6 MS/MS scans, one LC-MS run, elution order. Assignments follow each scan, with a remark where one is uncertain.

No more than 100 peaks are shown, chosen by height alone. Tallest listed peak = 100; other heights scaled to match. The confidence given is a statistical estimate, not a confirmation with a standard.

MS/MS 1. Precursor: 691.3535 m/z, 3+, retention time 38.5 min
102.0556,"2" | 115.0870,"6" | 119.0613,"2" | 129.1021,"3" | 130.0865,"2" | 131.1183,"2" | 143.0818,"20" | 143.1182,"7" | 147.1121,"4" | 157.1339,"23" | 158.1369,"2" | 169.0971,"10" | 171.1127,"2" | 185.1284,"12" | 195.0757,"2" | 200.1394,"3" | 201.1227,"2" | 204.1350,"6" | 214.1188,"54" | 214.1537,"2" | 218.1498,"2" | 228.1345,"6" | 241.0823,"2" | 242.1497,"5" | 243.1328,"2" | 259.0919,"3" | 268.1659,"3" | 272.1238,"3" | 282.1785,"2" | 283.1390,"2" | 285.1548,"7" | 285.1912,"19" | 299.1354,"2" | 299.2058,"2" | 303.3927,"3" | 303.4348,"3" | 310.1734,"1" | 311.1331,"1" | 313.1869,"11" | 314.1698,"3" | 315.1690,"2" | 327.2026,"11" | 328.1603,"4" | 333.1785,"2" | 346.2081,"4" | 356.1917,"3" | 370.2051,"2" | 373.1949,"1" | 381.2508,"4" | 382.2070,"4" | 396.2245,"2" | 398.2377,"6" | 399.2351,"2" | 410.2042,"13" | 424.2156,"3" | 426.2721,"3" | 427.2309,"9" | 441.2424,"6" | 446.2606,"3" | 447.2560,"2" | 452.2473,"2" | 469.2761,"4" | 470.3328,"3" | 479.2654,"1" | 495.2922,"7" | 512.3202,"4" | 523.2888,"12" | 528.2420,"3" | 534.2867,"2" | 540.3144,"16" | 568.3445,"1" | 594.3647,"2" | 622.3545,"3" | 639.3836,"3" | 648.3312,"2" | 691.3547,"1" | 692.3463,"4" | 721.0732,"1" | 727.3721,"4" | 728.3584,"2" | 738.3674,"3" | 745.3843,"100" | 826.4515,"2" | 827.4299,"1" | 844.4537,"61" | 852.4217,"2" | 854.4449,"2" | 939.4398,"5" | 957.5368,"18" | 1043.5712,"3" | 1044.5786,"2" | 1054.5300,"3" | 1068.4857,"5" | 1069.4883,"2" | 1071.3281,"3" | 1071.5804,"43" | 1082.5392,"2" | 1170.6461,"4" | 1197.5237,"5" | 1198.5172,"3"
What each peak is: nothing assigned
Top candidate: no reliable match

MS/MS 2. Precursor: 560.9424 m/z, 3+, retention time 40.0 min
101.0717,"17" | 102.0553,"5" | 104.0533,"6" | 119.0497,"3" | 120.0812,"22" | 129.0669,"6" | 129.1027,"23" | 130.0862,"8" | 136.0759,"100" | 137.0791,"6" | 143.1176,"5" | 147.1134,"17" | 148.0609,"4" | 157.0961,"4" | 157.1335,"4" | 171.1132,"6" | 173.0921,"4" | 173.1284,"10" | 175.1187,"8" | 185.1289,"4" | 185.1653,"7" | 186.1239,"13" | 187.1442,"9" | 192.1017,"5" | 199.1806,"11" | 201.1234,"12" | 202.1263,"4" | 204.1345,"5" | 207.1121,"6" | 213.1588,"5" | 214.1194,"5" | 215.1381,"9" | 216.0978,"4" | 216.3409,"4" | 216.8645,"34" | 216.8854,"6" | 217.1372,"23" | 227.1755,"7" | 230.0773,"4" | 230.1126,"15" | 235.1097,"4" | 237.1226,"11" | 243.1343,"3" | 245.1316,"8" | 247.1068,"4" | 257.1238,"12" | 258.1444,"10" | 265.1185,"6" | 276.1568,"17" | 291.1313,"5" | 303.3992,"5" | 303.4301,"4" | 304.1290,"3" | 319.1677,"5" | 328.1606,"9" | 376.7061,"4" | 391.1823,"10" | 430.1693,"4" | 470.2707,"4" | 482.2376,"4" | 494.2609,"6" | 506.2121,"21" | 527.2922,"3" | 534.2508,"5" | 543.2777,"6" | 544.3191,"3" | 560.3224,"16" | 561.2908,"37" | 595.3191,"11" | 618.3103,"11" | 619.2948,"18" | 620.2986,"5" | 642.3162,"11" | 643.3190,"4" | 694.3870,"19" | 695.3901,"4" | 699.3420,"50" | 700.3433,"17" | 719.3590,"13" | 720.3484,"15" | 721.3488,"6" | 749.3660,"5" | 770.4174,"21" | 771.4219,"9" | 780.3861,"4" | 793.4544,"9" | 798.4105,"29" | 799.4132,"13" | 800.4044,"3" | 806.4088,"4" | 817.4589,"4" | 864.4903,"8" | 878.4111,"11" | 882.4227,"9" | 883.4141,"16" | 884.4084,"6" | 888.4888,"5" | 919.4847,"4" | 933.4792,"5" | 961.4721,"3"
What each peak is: 102.0553 [imm. E]; 129.1027 [y1-H2O]; 130.0862 [y1-NH3]; 136.0759 [imm. Y]; 137.0791 [imm. Y isotope]; 147.1134 [y1]; 230.0773 [int(GDG)]; 258.1444 [y2-H2O]; 276.1568 [y2]; 391.1823 [y3]; 470.2707 [b4]; 506.2121 [y4]; 527.2922 [b5]; 619.2948 [y5]; 620.2986 [y5 isotope]; 642.3162 [b6]; 643.3190 [b6 isotope]; 699.3420 [b7]; 700.3433 [b7 isotope]; 720.3484 [y6]; 721.3488 [y6 isotope]; 770.4174 [a8]; 771.4219 [a8 isotope]; 780.3861 [b8-H2O]; 798.4105 [b8]; 799.4132 [b8 isotope]; 883.4141 [y7]; 933.4792 [a9]; 961.4721 [b9]
Top candidate: LRAEGDGVYTLN(deam)DEK [confident, 99%]
Calculated mass: 1679.8002 Da; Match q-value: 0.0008; Source protein: Haptoglobin (Hp, Q61646); Residues: 58-72

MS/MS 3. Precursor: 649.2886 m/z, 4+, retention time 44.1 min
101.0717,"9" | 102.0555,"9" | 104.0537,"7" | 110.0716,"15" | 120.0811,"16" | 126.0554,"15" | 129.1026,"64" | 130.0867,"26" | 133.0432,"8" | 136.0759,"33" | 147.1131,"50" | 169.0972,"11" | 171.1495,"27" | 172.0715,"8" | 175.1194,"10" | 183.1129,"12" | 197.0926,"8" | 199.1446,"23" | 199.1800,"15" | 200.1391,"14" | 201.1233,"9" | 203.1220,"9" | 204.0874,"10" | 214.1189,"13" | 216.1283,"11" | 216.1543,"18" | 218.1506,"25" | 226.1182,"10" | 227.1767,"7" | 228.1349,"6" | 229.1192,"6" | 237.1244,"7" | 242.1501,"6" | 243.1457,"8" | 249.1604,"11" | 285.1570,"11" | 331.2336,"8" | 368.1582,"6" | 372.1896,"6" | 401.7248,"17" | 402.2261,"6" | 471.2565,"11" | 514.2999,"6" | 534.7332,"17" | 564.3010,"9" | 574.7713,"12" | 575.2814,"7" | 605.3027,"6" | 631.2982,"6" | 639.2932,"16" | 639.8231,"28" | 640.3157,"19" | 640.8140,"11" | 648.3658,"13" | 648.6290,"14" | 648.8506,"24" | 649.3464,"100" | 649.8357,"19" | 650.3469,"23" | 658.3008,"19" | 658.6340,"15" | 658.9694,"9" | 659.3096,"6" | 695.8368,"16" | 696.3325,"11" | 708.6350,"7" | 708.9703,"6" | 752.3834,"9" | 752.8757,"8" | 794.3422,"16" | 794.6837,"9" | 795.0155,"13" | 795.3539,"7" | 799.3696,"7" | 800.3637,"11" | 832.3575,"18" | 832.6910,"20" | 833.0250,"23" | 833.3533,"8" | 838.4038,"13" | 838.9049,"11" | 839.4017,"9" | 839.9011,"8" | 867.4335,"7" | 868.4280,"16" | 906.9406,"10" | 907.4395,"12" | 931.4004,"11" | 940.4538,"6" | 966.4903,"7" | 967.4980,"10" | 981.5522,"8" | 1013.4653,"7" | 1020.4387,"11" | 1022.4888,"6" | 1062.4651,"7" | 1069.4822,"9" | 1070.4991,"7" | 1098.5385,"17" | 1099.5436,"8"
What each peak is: 102.0555 [imm. E]; 110.0716 [imm. H]; 129.1026 [y1-H2O]; 130.0867 [y1-NH3]; 133.0432 [imm. C(cam)]; 147.1131 [y1]; 197.0926 [b2-NH3]; 200.1391 [y2-H2O]; 201.1233 [y2-NH3]; 214.1189 [b2]; 218.1506 [y2]; 331.2336 [y3]; 372.1896 [int(NKE)]; 401.7248 [y7++]; 402.2261 [y7++ isotope]; 471.2565 [b4]; 574.7713 [y10++]; 639.2932 [y11++]; 695.8368 [y12++]; 696.3325 [y12++ isotope]; 708.6350 [y18+++]; 708.9703 [y18+++ isotope]; 752.3834 [y13++]; 794.3422 [y20+++]; 794.6837 [y20+++ isotope]; 795.0155 [y20+++ 2nd isotope]; 795.3539 [y20+++ 3rd isotope]; 832.3575 [y21+++]; 832.6910 [y21+++ isotope]; 833.0250 [y21+++ 2nd isotope]; 833.3533 [y21+++ 3rd isotope]; 838.4038 [y15++]; 838.9049 [y15++ isotope]; 839.4017 [y15++ 2nd isotope]; 839.9011 [y15++ 3rd isotope]; 906.9406 [y16++]; 907.4395 [y16++ isotope]
Top candidate: VNKEC(cam)C(triox)HGDLLEC(cam)ADDRAELAK [probable, 90%]
Calculated mass: 2593.1207 Da; Source protein: Albumin (Alb, P07724); Residues: 265-286

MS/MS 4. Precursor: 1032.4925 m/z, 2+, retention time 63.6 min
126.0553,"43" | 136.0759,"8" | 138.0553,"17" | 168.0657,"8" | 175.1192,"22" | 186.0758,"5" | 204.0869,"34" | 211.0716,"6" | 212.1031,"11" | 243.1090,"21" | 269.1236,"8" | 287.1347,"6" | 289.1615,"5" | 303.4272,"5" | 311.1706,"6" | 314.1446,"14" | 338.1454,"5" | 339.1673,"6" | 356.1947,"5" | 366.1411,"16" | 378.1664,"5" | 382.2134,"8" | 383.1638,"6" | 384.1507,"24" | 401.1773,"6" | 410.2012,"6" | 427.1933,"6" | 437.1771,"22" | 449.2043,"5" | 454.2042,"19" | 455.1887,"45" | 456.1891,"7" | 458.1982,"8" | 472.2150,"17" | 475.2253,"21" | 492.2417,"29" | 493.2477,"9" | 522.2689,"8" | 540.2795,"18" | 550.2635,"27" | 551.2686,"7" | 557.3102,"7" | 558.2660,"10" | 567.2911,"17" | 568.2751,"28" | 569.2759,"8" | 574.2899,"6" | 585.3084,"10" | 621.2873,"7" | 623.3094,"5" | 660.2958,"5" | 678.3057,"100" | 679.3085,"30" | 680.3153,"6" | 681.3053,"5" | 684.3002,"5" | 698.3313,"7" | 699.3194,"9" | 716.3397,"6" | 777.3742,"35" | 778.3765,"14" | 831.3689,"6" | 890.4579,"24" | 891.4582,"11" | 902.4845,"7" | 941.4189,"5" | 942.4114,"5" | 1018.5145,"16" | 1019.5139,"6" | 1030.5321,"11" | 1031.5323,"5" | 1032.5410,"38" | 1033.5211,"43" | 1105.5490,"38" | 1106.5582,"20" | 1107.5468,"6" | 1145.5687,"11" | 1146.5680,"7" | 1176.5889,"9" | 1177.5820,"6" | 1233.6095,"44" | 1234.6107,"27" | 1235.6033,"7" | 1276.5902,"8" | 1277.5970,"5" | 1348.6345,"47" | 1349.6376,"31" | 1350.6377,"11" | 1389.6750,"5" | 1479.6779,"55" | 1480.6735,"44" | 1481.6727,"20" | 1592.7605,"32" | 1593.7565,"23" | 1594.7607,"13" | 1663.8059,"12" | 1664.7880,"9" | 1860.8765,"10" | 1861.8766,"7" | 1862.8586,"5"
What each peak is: 175.1192 [y1]; 212.1031 [b3-H2O]; 243.1090 [int(AGN)]; 269.1236 [b4-H2O]; 287.1347 [b4]; 314.1446 [int(AGNA)]; 356.1947 [int(GNAL)]; 383.1638 [b5-H2O]; 384.1507 [b5-NH3]; 401.1773 [b5]; 454.2042 [b6-H2O]; 455.1887 [b6-NH3]; 456.1891 [b6-NH3 isotope]; 472.2150 [b6]; 492.2417 [y2]; 493.2477 [y2 isotope]; 567.2911 [b7-H2O]; 568.2751 [b7-NH3]; 569.2759 [b7-NH3 isotope]; 621.2873 [y3]; 660.2958 [y4-H2O]; 678.3057 [y4]; 679.3085 [y4 isotope]; 680.3153 [y4 2nd isotope]; 698.3313 [b8-H2O]; 699.3194 [b8-NH3]; 716.3397 [b8]; 777.3742 [y5]; 778.3765 [y5 isotope]; 831.3689 [b9]; 890.4579 [y6]; 891.4582 [y6 isotope]; 941.4189 [b11-H2O]; 1018.5145 [y7]; 1019.5139 [y7 isotope]; 1105.5490 [y8]; 1106.5582 [y8 isotope]; 1176.5889 [y9]; 1177.5820 [y9 isotope]; 1233.6095 [y10]; 1234.6107 [y10 isotope]; 1235.6033 [y10 2nd isotope]; 1348.6345 [y11]; 1349.6376 [y11 isotope]; 1350.6377 [y11 2nd isotope]; 1479.6779 [y12]; 1480.6735 [y12 isotope]; 1481.6727 [y12 2nd isotope]; 1592.7605 [y13]; 1593.7565 [y13 isotope]; 1594.7607 [y13 2nd isotope]; 1663.8059 [y14]
Top candidate: GTAGNALMDGASQLVGEN(hexnac)R [probable, 90%]
Calculated mass: 2062.9589 Da; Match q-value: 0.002; Source protein: Fibrinogen beta chain (Fgb, Q8K0E8); Residues: 367-385

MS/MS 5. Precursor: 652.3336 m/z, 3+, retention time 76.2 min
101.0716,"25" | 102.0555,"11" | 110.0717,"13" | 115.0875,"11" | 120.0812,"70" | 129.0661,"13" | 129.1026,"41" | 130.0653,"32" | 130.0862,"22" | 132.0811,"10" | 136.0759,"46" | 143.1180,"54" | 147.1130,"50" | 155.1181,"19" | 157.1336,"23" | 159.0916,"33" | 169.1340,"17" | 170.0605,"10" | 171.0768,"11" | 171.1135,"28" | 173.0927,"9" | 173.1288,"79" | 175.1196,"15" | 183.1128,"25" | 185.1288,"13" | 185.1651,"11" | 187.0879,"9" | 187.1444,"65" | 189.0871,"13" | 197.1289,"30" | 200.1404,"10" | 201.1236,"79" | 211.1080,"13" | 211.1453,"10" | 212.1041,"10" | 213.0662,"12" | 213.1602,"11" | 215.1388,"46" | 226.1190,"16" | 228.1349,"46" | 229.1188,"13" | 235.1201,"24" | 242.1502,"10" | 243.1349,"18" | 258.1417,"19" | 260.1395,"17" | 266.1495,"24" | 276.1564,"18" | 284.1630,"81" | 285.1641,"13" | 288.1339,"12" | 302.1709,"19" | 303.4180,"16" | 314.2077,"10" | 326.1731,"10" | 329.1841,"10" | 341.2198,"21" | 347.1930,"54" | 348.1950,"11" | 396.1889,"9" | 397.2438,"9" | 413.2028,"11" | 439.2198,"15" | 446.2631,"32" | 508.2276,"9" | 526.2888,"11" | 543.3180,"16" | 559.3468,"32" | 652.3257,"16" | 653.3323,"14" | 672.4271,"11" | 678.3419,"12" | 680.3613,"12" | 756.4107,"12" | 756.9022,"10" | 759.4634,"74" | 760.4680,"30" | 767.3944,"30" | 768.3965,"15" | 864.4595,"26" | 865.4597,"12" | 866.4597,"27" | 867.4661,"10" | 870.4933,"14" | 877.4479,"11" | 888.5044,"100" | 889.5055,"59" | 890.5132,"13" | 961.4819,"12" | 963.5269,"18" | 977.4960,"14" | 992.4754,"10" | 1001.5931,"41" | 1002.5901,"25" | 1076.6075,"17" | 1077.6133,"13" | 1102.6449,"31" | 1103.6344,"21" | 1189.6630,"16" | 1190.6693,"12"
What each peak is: 101.0716 [imm. Q]; 102.0555 [imm. E]; 110.0717 [imm. H]; 129.1026 [y1-H2O]; 130.0862 [y1-NH3]; 136.0759 [imm. Y]; 143.1180 [a2]; 147.1130 [y1]; 159.0916 [imm. W]; 171.1135 [b2]; 211.1080 [y3-H2O++]; 258.1417 [y2-H2O]; 276.1564 [y2]; 439.2198 [y3]; 678.3419 [b6]; 680.3613 [y5]; 767.3944 [y6]; 768.3965 [y6 isotope]; 866.4597 [y7]; 867.4661 [y7 isotope]; 961.4819 [b8]; 977.4960 [y8-NH3]
Top candidate: AVPHSWPWQVSLQYEK [confident, 99%]
Calculated mass: 1953.9737 Da; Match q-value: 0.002; Source protein: Chymotrypsin-like elastase family member 3B (Cela3b, Q9CQ52); Residues: 34-49

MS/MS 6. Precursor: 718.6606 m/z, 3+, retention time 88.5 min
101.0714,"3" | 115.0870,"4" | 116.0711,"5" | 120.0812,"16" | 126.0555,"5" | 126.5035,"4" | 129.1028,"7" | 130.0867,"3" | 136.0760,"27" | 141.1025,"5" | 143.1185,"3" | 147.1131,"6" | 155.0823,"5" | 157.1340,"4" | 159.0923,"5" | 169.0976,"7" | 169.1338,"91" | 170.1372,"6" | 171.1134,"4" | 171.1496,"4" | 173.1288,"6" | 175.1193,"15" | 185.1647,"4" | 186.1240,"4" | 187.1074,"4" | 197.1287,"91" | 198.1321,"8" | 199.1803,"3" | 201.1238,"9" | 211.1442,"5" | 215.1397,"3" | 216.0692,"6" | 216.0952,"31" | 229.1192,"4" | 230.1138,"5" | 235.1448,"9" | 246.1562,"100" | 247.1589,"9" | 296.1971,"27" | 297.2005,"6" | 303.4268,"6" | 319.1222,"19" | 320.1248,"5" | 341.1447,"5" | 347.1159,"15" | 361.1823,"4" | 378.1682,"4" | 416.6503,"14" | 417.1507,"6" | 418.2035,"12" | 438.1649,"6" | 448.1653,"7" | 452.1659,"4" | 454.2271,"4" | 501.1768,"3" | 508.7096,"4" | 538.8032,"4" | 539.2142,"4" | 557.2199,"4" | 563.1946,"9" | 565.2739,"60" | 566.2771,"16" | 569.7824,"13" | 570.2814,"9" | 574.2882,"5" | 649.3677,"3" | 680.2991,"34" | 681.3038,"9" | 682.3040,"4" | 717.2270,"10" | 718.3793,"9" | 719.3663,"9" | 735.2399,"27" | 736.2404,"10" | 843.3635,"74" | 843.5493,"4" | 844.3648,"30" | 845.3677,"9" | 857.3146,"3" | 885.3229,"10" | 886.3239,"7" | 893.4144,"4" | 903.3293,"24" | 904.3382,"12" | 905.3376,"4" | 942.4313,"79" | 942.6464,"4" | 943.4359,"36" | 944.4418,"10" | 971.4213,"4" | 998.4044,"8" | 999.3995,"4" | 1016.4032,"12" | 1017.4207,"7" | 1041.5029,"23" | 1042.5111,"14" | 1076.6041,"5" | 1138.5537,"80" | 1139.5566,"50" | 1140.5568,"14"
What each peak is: 120.0812 [imm. F]; 136.0760 [imm. Y]; 141.1025 [int(PA-CO)]; 155.0823 [int(GP)]; 159.0923 [imm. W]; 169.0976 [int(PA)]; 169.1338 [int(PV-CO)]; 170.1372 [int(PV-CO) isotope]; 175.1193 [y1]; 197.1287 [int(PV)]; 198.1321 [int(PV) isotope]; 211.1442 [int(LP)]; 246.1562 [y2]; 247.1589 [y2 isotope]; 296.1971 [int(PVV)]; 297.2005 [int(PVV) isotope]; 319.1222 [a2]; 320.1248 [int(DFG)]; 341.1447 [int(N(deam)GPA)]; 347.1159 [b2]; 361.1823 [y3]; 378.1682 [int(VYD)]; 418.2035 [y4]; 448.1653 [b3]; 563.1946 [b4]; 565.2739 [y5]; 566.2771 [y5 isotope]; 569.7824 [y10++]; 570.2814 [y10++ isotope]; 574.2882 [int(PVVYD)]; 680.2991 [y6]; 681.3038 [y6 isotope]; 682.3040 [y6 2nd isotope]; 735.2399 [b6]; 736.2404 [b6 isotope]; 843.3635 [y7]; 844.3648 [y7 isotope]; 845.3677 [y7 2nd isotope]; 885.3229 [b8-H2O]; 886.3239 [b8-H2O isotope]; 903.3293 [b8]; 904.3382 [b8 isotope]; 905.3376 [b8 2nd isotope]; 942.4313 [y8]; 943.4359 [y8 isotope]; 944.4418 [y8 2nd isotope]; 998.4044 [b9-H2O]; 999.3995 [b9-H2O isotope]; 1041.5029 [y9]; 1042.5111 [y9 isotope]; 1138.5537 [y10]; 1139.5566 [y10 isotope]; 1140.5568 [y10 2nd isotope]
Top candidate: C(cam)WTDN(deam)GPALPVVYDFGDAR [confident, 98%]
Calculated mass: 2152.9524 Da; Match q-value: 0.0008; Source protein: Intelectin-1a (Itln1, O88310); Residues: 199-217

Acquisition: The study covers Homo sapiens and Mus musculus. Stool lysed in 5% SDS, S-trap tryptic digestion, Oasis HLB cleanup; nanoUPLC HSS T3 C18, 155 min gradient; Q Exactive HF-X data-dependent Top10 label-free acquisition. Protease: trypsin. The peptide ions were fragmented by HCD.